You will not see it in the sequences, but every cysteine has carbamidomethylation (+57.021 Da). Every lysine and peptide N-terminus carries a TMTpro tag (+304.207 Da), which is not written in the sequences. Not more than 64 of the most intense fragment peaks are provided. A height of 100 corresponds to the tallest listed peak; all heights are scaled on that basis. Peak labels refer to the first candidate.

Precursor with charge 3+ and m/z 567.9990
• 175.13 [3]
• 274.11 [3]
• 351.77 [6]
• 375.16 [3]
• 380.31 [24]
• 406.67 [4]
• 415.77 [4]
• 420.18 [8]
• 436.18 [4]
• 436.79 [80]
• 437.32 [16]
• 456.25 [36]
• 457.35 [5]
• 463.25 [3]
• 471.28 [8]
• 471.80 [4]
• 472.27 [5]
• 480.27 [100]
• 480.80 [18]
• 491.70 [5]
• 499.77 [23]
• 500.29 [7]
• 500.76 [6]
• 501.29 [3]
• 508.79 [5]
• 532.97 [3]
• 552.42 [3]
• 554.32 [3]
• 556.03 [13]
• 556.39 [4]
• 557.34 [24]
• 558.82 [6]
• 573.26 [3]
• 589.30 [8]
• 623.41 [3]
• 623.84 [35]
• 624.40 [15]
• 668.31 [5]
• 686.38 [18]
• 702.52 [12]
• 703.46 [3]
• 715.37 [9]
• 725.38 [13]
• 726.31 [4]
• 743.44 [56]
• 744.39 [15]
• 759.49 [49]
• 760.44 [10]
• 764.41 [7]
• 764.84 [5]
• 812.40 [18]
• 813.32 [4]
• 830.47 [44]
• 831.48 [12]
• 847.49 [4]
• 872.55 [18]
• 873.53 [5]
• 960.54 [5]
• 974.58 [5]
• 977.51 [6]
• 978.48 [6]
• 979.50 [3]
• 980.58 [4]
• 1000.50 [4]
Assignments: y1+ (175.13), y4+ (456.25), y5+ (557.34), y6+ (686.38), y7+ (743.44), y8+ (830.47), y8++ (415.77), y10+ (1000.50), b3+ (589.30), b4+ (702.52), b5+ (759.49), b5++ (380.31), b6+ (872.55), b6++ (436.79), b7++ (480.27), b8++ (508.79), b10++ (623.84), b13++ (764.41), y7-H2O+ (725.38), y8-H2O+ (812.40), b8-H2O++ (499.77), y4+ M+1 (457.35), b4+ M+1 (703.46), y7-H2O+ M+1 (726.31), y7+ M+1 (744.39), b5+ M+1 (760.44), y8-H2O+ M+1 (813.32), y8+ M+1 (831.48), b6+ M+1 (873.53)
Likeliest peptide: VNALGISGETPLAR (very high)
Molecular formula: C68[13C]7H129N19[15N]2O23; Precursor error: +0.4 ppm; Protein match: Short-chain dehydrogenase/reductase SDR (KY5_0701, A0A291Q1X7); Observed mass: 1700.975 Da; Order not shown by the fragments: V1-A3, P11-A13

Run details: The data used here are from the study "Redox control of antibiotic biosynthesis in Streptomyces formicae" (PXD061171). Sampled organism(s): Streptomyces formicae. Conditions of this sample: material: whole-cell biomass; medium: SFM agar; time: 5 days growth. Cleaved with trypsin. Instrument: Orbitrap Eclipse, CID. Fragment masses are of low resolution, good to about 0.5 m/z.